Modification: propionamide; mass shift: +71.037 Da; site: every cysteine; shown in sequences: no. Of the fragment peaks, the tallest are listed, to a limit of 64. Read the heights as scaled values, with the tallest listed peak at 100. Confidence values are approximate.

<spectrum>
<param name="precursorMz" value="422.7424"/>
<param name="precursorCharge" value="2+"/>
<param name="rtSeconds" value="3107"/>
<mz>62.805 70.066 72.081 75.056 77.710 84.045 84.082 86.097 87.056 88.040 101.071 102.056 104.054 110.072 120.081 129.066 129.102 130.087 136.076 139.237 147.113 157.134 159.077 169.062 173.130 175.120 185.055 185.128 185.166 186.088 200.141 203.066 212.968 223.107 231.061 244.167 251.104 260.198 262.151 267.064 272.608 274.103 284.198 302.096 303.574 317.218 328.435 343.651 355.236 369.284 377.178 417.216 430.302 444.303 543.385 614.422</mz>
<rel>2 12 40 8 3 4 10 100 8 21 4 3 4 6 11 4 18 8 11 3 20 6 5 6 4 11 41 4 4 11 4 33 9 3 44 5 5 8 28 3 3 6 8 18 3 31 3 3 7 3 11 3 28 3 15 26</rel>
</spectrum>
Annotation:
147.11 y1
260.20 y2
317.22 y3
430.30 y4
543.39 y5
614.42 y6
231.06 b2
302.10 b3
129.10 y1-H2O
130.09 y1-NH3
88.04 a1
203.07 a2
274.10 a3
157.13 AL-CO internal
185.13 AL internal
284.20 LIG internal
355.24 ALIG internal
84.08 imm K-NH3
86.10 imm L/I
Plausible peptides:
  DDALIGLK (99%)
Chemical formula: C37H65N9O13
Monoisotopic mass: 843.4702 Da
Error: +0.1 ppm
Share of listed intensity explained: 58%
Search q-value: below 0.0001
From protein: 4-hydroxybenzoate polyprenyltransferase, mitochondrial (COQ2, Q2KIQ4)
Taxon: Bos taurus
Measured neutral mass: 843.470 Da

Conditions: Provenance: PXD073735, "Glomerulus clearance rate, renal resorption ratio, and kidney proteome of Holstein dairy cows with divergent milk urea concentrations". The sample material stems from Bos taurus. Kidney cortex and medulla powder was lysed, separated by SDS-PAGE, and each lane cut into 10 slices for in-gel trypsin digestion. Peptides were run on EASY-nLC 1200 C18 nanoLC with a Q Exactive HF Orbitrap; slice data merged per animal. Experimental condition: strain: German Holstein; material: kidney cortex and medulla; medium: total mixed ration, 15% crude protein. Cleaved with trypsin. The measurements were made on Q Exactive HF.